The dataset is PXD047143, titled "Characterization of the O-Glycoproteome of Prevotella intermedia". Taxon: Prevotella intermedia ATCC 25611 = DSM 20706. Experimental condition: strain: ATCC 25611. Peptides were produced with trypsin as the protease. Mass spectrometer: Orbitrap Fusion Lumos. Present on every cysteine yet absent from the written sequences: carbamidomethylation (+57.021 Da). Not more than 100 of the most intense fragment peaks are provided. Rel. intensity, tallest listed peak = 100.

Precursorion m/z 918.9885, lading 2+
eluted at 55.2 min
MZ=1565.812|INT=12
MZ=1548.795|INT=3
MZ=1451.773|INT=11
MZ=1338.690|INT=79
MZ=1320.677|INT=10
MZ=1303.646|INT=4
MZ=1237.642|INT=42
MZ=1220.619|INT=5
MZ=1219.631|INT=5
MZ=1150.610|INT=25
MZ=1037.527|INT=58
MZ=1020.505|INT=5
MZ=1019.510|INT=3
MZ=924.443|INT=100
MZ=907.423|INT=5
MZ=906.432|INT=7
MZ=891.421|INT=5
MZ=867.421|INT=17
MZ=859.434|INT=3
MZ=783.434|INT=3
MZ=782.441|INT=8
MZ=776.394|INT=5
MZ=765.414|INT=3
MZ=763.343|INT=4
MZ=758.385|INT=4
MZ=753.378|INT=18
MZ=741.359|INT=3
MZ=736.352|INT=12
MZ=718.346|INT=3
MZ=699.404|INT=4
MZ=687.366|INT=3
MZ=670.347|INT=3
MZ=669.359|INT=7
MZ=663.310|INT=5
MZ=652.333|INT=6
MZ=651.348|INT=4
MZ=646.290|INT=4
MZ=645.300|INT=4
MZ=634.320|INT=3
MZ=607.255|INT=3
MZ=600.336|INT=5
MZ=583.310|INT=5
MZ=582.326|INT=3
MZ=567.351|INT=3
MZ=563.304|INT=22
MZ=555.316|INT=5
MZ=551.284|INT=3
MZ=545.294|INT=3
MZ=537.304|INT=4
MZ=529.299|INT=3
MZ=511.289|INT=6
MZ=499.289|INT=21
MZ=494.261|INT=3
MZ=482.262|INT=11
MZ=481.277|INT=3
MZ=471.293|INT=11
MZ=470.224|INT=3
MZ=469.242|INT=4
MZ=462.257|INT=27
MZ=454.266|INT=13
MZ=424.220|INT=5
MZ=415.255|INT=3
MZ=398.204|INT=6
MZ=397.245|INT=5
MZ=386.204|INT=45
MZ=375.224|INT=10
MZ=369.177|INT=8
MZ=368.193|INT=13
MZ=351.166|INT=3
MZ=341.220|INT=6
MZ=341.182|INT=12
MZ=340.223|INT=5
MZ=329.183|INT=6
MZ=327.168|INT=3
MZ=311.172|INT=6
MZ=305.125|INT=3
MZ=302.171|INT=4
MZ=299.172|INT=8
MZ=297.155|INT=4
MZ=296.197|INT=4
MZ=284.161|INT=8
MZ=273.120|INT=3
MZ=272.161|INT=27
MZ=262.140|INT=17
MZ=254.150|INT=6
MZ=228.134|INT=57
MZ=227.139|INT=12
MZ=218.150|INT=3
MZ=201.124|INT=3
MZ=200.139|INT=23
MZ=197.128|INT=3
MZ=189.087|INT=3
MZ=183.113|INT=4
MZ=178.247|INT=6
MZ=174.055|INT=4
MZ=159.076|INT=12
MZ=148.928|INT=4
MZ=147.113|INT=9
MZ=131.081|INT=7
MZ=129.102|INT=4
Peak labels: 147.113 is y1 | 262.140 is y2 | 375.224 is y3 | 462.257 is y4 | 563.304 is y5 | 753.378 is y6 | 867.421 is y7 | 924.443 is y8 | 1037.527 is y9 | 1150.610 is y10 | 1237.642 is y11 | 1338.690 is y12 | 1451.773 is y13 | 1565.812 is y14 | 159.076 is b2 | 272.161 is b3 | 386.204 is b4 | 499.289 is b5 | 600.336 is b6 | 687.366 is b7 | 129.102 is y1-H2O | 545.294 is y5-H2O | 736.352 is y6-NH3 | 906.432 is y8-H2O | 907.423 is y8-NH3 | 1019.510 is y9-H2O | 1020.505 is y9-NH3 | 1219.631 is y11-H2O | 1220.619 is y11-NH3 | 1320.677 is y12-H2O | 1548.795 is y14-NH3 | 254.150 is b3-H2O | 368.193 is b4-H2O | 369.177 is b4-NH3 | 481.277 is b5-H2O | 482.262 is b5-NH3 | 582.326 is b6-H2O | 583.310 is b6-NH3 | 669.359 is b7-H2O | 670.347 is b7-NH3 | 782.441 is b8-H2O | 131.081 is a2 | 471.293 is a5 | 183.113 is int(SL-H2O) | 189.087 is int(TS) | 200.139 is int(IN-CO) | 201.124 is int(SL) | 228.134 is int(IN) | 284.161 is int(ITS-H2O) | 299.172 is int(AIN) | 302.171 is int(ITS) | 305.125 is int(NW[Trp->Kynurenin]) | 311.172 is int(NIT-H2O) | 329.183 is int(NIT) | 341.220 is int(INI) | 415.255 is int(ITSL)
ID: SAINITSLLGNW[Trp->Kynurenin]TSLDK
Probability correct: 0.90
Other contenders: none close
Modifications: oxidation to kynurenine on W12; Chemical formula: C80H133N21O28; Precursor error: -0.2 ppm; Bonds covered: 15 of 16; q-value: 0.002; Neutral mass: 1835.962 Da